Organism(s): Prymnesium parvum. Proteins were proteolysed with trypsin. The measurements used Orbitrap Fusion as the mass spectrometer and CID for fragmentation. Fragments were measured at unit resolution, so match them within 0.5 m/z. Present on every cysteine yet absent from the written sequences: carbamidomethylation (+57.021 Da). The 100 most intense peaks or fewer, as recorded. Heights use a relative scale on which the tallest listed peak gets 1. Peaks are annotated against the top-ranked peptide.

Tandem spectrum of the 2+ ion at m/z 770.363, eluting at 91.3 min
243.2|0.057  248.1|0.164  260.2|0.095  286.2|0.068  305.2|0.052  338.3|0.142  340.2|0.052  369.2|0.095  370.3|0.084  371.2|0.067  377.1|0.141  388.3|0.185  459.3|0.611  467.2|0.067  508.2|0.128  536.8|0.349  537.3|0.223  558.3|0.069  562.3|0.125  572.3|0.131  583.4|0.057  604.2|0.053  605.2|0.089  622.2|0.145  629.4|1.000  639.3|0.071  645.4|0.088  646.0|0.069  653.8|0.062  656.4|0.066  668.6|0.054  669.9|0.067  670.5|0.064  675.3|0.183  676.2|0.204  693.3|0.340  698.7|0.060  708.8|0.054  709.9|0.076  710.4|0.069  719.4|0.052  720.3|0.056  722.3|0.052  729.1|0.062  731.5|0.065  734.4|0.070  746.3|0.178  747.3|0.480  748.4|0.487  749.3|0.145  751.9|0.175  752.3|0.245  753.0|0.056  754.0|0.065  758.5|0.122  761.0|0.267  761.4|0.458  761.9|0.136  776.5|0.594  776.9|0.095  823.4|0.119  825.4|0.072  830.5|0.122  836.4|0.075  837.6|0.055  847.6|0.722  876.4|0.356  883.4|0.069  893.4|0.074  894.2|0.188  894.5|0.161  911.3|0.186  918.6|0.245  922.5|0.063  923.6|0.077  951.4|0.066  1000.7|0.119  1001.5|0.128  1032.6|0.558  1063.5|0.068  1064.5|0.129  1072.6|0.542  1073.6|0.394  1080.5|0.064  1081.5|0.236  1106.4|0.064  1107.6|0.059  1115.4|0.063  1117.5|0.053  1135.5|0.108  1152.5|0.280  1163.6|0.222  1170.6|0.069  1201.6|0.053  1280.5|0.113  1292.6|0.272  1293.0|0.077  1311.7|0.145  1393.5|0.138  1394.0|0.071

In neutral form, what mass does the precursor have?
(m/z − 1.00728) × 2 = 1538.711 Da.

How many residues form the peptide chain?
Number of residues: 14.

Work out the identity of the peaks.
{"243.2": "y2-NH3", "248.1": "b2", "260.2": "y2", "377.1": "b3", "388.3": "y3", "459.3": "y4", "508.2": "b4", "572.3": "y5", "604.2": "b5-H2O", "605.2": "b5-NH3", "622.2": "b5", "629.4": "y6", "675.3": "b6-H2O", "676.2": "b6-NH3", "693.3": "b6", "746.3": "b7-H2O", "747.3": "b7-NH3", "758.5": "y7-H2O", "761.4": "p-H2O++", "776.5": "y7", "830.5": "y8-NH3", "847.6": "y8", "883.4": "a8", "893.4": "b8-H2O", "911.3": "b8", "918.6": "y9", "951.4": "b9-NH3", "1032.6": "y10", "1063.5": "b10-H2O", "1064.5": "b10-NH3", "1081.5": "b10", "1135.5": "b11-NH3", "1152.5": "b11", "1163.6": "y11", "1280.5": "b12", "1292.6": "y12", "1393.5": "b13"}

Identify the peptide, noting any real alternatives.
* SCEMNAAFGLAQLK (very strong)

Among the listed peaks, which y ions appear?
y2, y3, y4, y5, y6, y7, y8, y9, y10, y11 and y12.

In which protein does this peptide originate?
RmlD-like substrate binding domain-containing protein (AB1Y20_014353, A0AB34IG50), residues 567 to 580.

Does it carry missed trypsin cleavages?
No site was missed.

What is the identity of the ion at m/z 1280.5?
Peak at m/z 1280.5, assigned b12: the first 12 residues (SCEMNAAFGLAQ), charge 1+.